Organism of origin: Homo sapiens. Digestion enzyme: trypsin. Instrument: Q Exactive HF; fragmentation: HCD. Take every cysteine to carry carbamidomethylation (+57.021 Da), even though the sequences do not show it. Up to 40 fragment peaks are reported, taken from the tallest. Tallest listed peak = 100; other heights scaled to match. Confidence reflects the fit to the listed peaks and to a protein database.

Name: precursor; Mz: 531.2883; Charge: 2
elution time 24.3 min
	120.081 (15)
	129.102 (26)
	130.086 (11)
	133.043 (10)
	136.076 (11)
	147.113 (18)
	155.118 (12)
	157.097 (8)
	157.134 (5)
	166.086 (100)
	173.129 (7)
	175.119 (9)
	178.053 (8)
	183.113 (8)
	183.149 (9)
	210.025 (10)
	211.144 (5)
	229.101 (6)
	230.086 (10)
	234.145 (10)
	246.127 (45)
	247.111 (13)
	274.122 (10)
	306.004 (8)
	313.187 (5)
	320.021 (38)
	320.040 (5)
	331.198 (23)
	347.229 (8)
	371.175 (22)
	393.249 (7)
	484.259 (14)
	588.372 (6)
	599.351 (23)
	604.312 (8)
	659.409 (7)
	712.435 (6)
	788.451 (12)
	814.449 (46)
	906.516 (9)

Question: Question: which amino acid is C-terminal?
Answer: The residue is lysine (K).

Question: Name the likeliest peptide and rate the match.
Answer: CLEAAAVLSK
How sure: firm, 99%

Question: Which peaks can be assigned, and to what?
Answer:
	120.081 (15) n/a
	129.102 (26) y1-H2O
	130.086 (11) y1-NH3
	133.043 (10) a1
	136.076 (11) n/a
	147.113 (18) y1
	155.118 (12) n/a
	157.097 (8) n/a
	157.134 (5) n/a
	166.086 (100) n/a
	173.129 (7) n/a
	175.119 (9) n/a
	178.053 (8) n/a
	183.113 (8) n/a
	183.149 (9) n/a
	210.025 (10) n/a
	211.144 (5) n/a
	229.101 (6) n/a
	230.086 (10) n/a
	234.145 (10) y2
	246.127 (45) a2
	247.111 (13) n/a
	274.122 (10) b2
	306.004 (8) n/a
	313.187 (5) AAAV internal
	320.021 (38) n/a
	320.040 (5) n/a
	331.198 (23) n/a
	347.229 (8) y3
	371.175 (22) n/a
	393.249 (7) n/a
	484.259 (14) n/a
	588.372 (6) y6
	599.351 (23) n/a
	604.312 (8) n/a
	659.409 (7) y7
	712.435 (6) n/a
	788.451 (12) y8
	814.449 (46) n/a
	906.516 (9) n/a

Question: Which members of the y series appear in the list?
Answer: y1, y2, y3, y6, y7 and y8.

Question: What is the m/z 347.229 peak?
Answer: At m/z 347.229: y3, corresponding to the last 3 residues (LSK), charge 1+.

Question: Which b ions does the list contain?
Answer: b2.